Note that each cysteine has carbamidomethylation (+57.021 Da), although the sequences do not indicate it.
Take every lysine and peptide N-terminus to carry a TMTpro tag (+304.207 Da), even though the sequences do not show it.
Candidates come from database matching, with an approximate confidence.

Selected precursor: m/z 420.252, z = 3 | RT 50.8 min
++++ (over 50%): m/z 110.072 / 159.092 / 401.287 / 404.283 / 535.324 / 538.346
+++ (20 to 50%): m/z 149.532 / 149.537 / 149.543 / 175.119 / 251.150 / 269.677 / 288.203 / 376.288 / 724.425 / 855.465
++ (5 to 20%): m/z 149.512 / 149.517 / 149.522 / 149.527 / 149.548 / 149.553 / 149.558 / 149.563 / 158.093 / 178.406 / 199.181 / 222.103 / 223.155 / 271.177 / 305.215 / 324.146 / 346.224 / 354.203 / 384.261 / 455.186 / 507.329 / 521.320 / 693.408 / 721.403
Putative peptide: VMWHLLR (prob. 99%)
Chemical formula: C53[13C]7H96N14[15N]2O11S
Intensity explained: 77%
Backbone bonds with an ion: 6 of 6
Protein: F-box/LRR-repeat protein 12 (FBXL12, Q9NXK8)
Residues: 58-64
Neutral mass: 1257.734 Da
Peaks accounted for: [(110.072, "H immonium"), (158.093, "y1-NH3"), (159.092, "W immonium"), (175.119, "y1"), (223.155, "int. HL-CO"), (251.150, "int. HL"), (269.677, "y4++"), (271.177, "y2-NH3"), (288.203, "y2"), (305.215, "whole tag"), (324.146, "int. WH"), (354.203, "y5-NH3++"), (376.288, "a1"), (384.261, "y3-NH3"), (401.287, "y3"), (404.283, "b1"), (455.186, "int. MWH"), (507.329, "a2"), (521.320, "y4-NH3"), (535.324, "b2"), (538.346, "y4"), (693.408, "a3"), (721.403, "b3"), (724.425, "y5"), (855.465, "y6")]

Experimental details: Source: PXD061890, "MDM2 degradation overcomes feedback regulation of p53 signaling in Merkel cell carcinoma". The sample material stems from Homo sapiens. Protein cleavage by trypsin. Setup: Orbitrap Fusion Lumos, HCD.